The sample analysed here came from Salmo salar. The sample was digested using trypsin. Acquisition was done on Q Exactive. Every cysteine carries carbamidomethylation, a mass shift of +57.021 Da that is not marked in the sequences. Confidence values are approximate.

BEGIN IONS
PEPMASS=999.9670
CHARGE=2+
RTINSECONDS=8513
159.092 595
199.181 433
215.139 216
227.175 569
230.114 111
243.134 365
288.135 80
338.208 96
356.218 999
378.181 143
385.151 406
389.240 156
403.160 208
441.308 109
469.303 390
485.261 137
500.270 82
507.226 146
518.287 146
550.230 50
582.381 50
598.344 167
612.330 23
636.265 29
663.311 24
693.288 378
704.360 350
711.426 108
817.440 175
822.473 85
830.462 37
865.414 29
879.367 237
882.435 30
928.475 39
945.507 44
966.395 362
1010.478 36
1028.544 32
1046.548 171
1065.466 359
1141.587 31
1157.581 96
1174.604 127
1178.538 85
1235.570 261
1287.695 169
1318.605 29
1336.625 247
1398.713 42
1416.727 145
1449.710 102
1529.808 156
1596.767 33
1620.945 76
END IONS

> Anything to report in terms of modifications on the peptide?
No.

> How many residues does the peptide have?
A total of 17 residues.

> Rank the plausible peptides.
DTWFLTGIVSWGEECAK (confidence 0.99)

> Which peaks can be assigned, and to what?
159.092	immonium W
378.181	y3+
385.151	b3-H2O+
403.160	b3+
507.226	y4+
550.230	b4+
636.265	y5+
663.311	b5+
693.288	y6+
879.367	y7+
966.395	y8+
1065.466	y9+
1178.538	y10+
1235.570	y11+
1318.605	y12-H2O+
1336.625	y12+
1449.710	y13+
1596.767	y14+
Further peaks fit a co-eluting peptide: ILEIIELQTQIWELEK (2+), giving b2+ 227.175, b3+ 356.218, y3+ 389.240, b4+ 469.303, b5+ 582.381, y5+ 704.360, b6+ 711.426, y6+ 817.440, y7+ 945.507, y8+ 1046.548, y9+ 1174.604, y10+ 1287.695, y11+ 1416.727